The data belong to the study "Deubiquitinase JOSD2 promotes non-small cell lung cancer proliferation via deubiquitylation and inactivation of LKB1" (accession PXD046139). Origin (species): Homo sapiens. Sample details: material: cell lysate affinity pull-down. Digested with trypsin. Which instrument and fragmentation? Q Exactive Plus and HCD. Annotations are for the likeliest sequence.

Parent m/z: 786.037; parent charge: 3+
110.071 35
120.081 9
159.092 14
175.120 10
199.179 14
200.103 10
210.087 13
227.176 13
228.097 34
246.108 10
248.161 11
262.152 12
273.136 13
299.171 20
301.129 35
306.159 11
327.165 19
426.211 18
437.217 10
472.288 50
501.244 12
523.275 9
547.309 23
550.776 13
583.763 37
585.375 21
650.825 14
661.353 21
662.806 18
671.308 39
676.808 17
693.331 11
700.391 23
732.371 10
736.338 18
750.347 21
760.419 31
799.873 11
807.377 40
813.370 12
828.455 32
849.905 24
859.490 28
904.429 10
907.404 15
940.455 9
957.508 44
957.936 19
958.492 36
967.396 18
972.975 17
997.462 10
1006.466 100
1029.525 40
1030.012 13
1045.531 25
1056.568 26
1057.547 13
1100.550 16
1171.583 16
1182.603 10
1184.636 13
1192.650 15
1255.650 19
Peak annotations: imm. H (110.071); y(1) (175.120); b(3)-H2O (228.097); b(3) (246.108); y(2) (306.159); b(4)-H2O (327.165); y(9)²⁺ (523.275); y(16)²⁺ (849.905); y(17)²⁺ (907.404); y(18)²⁺ (957.936); y(19)-H2O²⁺ (997.462); y(19)²⁺ (1006.466); y(9) (1045.531); y(10) (1182.603)
Candidates:
1. ASSVPTDGSGPSMHPSELIAEMR, 90%
Modifications: none; Chemical formula: C97H158N28O36S2; Calculated monoisotopic mass: 2355.0835 Da; Cleavages seen: 9 of 22; Order not fixed by the main ion series: A1-S3, G8-M13, P15-E21